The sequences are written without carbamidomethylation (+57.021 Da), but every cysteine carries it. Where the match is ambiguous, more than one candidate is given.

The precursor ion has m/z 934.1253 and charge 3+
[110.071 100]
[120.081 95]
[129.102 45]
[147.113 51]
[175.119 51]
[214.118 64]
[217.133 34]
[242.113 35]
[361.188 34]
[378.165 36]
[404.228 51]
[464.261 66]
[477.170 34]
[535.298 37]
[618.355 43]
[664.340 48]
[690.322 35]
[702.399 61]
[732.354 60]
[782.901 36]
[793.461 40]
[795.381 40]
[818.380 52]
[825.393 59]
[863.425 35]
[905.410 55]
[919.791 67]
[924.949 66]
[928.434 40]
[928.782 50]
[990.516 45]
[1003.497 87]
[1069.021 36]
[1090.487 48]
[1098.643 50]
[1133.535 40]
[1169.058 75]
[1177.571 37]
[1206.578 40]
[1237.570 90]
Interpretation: [+43.0058]-GILHAEMPCSEEPAHGLQLWVNLR (prob. 90%)
PTMs: carbamylation on the N-terminus
Monoisotopic mass: 2799.3585 Da
Precursor error: -1.6 ppm
Cleavages seen: 10 of 23
Labelled peaks: 110.071: H immonium, 1003.497: y17++, 1169.058: y20++, 464.261: b4, 214.118: b2, 702.399: y12++, 825.393: y21+++, 175.119: y1, 1098.643: y9, 664.340: b6, 618.355: y10++, 795.381: b7, 1133.535: y19++, 535.298: b5, 1069.021: y18++

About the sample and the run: The sample analysed here came from Homo sapiens. Sample details: material: cell line; strain: 59M. Proteolytic enzyme: trypsin. Frag. method: HCD.